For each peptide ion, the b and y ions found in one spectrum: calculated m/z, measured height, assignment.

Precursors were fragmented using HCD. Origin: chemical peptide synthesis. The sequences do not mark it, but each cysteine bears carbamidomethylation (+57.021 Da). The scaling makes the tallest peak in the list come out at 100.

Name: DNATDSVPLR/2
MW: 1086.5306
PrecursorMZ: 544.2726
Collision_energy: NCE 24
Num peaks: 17
175.1190 6 y(1)
230.0771 90 b(2)
288.2030 2 y(2)
301.1143 45 b(3)
385.2558 97 y(3)
394.2191 2 y(7)++
402.1619 18 b(4)
429.7376 3 y(8)++
484.3242 18 y(4)
486.7591 1 y(9)++
517.1889 5 b(5)
571.3562 42 y(5)
604.2209 3 b(6)
686.3832 91 y(6)
703.2893 5 b(7)
787.4308 100 y(7)
858.4680 52 y(8)

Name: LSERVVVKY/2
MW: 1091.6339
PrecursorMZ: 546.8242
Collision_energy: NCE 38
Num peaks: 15
182.0812 21 y(1)
201.1234 2 b(2)
310.1761 33 y(2)
342.7056 2 b(6)++
409.2445 2 y(3)
456.2873 2 b(8)++
486.2671 22 b(4)
490.2822 1 y(8)++
585.3355 28 b(5)
684.4039 95 b(6)
763.4825 2 y(6)
783.4723 100 b(7)
892.5251 5 y(7)
911.5673 26 b(8)
979.5571 15 y(8)

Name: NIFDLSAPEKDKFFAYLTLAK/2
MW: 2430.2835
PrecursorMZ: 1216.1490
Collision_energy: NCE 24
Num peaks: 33
147.1128 6 y(1)
218.1499 9 y(2)
228.1343 40 b(2)
331.2340 21 y(3)
375.2027 19 b(3)
432.2816 64 y(4)
490.2296 48 b(4)
545.3657 22 y(5)
603.3137 50 b(5)
690.3457 32 b(6)
708.4291 22 y(6)
761.3828 25 b(7)
779.4662 17 y(7)
835.9612 16 y(14)++
871.4798 20 y(15)++
914.9958 36 y(16)++
926.5346 11 y(8)
971.5378 68 y(17)++
1000.5118 10 b(17)++
1029.0513 11 y(18)++
1051.0356 27 b(18)++
1073.6030 17 y(9)
1102.5856 24 y(19)++
1107.5778 46 b(19)++
1143.0963 66 b(20)++
1201.6980 34 y(10)
1230.6001 34 b(11)
1316.7249 15 y(11)
1652.8319 13 b(14)
1670.9152 100 y(14)
1723.8690 20 b(15)
1741.9524 25 y(15)
1828.9844 23 y(16)

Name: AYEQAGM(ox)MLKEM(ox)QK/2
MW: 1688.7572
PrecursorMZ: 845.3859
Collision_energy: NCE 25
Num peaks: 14
235.1077 20 b(2)
364.1503 16 b(3)
422.2068 15 y(3)
492.2089 12 b(4)
551.2494 20 y(4)
563.2460 21 b(5)
620.2675 12 b(6)
663.8143 56 y(11)++
679.3444 18 y(5)
728.3356 100 y(12)++
1127.5258 89 y(9)
1198.5629 41 y(10)
1268.5649 14 b(11)
1326.6215 13 y(11)

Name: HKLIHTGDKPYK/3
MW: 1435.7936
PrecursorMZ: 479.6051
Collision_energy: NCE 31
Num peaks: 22
147.1128 81 y(1)
266.1612 26 b(2)
310.1761 11 y(2)
315.1977 100 b(5)++
365.7216 18 b(6)++
379.2452 6 b(3)
404.7136 22 y(7)++
407.2289 55 y(3)
451.7458 15 b(8)++
473.2431 43 y(8)++
492.3293 27 b(4)
515.7933 21 b(9)++
529.7851 6 y(9)++
535.3239 69 y(4)
564.3196 12 b(10)++
586.3271 22 y(10)++
645.8513 39 b(11)++
650.3746 48 y(11)++
707.3723 30 y(6)
808.4199 37 y(7)
945.4789 7 y(8)
1030.5792 6 b(9)

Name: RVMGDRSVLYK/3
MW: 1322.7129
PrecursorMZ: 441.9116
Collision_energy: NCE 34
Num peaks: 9
147.1128 95 y(1)
256.1768 6 b(2)
310.1761 26 y(2)
358.1870 17 b(6)++
401.7031 28 b(7)++
451.2373 86 b(8)++
507.7793 100 b(9)++
559.2657 19 b(5)
589.3110 38 b(10)++

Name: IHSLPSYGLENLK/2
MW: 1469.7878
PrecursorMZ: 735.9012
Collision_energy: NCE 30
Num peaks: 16
147.1128 20 y(1)
251.1503 81 b(2)
338.1823 45 b(3)
374.2398 8 y(3)
451.2664 8 b(4)
503.2824 8 y(4)
616.3665 2 y(5)
673.3879 10 y(6)
679.3591 34 y(12)++
836.4512 7 y(7)
855.4359 2 b(8)
923.4833 10 y(8)
1020.5360 100 y(9)
1133.6201 20 y(10)
1211.6055 6 b(11)
1220.6521 62 y(11)

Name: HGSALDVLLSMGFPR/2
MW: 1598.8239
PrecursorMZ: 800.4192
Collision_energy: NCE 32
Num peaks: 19
175.1190 17 y(1)
195.0876 100 b(2)
272.1717 24 y(2)
282.1197 31 b(3)
353.1568 29 b(4)
466.2408 20 b(5)
476.2616 10 y(4)
581.2678 37 b(6)
680.3362 23 b(7)
694.3341 30 y(6)
793.4203 12 b(8)
807.4182 39 y(7)
920.5023 59 y(8)
1019.5707 41 y(9)
1134.5975 71 y(10)
1247.6816 34 y(11)
1318.7188 27 y(12)
1405.7509 50 y(13)
1462.7722 68 y(14)

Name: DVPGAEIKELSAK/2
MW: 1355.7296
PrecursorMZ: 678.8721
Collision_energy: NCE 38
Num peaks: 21
147.1128 25 y(1)
215.1026 9 b(2)
218.1499 13 y(2)
305.1819 18 y(3)
312.1554 1 b(3)
369.1768 1 b(4)
394.7475 3 y(7)++
418.2660 15 y(4)
459.2687 2 y(8)++
494.7873 11 y(9)++
523.2980 25 y(10)++
547.3086 22 y(5)
571.8244 100 y(11)++
621.3586 1 y(12)++
675.4036 36 y(6)
788.4876 23 y(7)
917.5302 16 y(8)
939.4782 1 b(9)
988.5673 12 y(9)
1045.5887 37 y(10)
1142.6416 20 y(11)